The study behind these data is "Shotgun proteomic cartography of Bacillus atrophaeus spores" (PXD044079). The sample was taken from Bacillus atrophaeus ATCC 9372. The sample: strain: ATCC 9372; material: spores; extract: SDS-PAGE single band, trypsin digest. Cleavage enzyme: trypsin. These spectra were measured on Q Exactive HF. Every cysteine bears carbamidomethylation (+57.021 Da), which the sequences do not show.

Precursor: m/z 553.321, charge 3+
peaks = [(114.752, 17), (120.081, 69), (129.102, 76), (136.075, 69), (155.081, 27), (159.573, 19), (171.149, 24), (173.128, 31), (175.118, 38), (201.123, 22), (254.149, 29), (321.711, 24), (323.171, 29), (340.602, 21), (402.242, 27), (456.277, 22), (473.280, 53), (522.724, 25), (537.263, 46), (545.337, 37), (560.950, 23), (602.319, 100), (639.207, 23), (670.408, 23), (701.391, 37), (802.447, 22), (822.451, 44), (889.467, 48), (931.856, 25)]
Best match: ITKDVLVSTVEALNR (confidence 99%)
Modifications: none; Molecular formula: C72H128N20O24; Share of listed intensity explained: 33%; Bond coverage: 7 of 14; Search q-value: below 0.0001; Source protein: Multifunctional fusion protein (secD, A0ABN3ZG29); Position in protein: 56-70; Species: Bacillus atrophaeus; Precursor neutral mass: 1656.941 Da; Residues the ladder does not order: I1-L6, S8-T9, L13-N14
Ion assignments:
602.319 → y5
473.280 → y4
889.467 → y8
175.118 → y1
701.391 → y6
402.242 → y3
670.408 → b6
456.277 → internal KDVL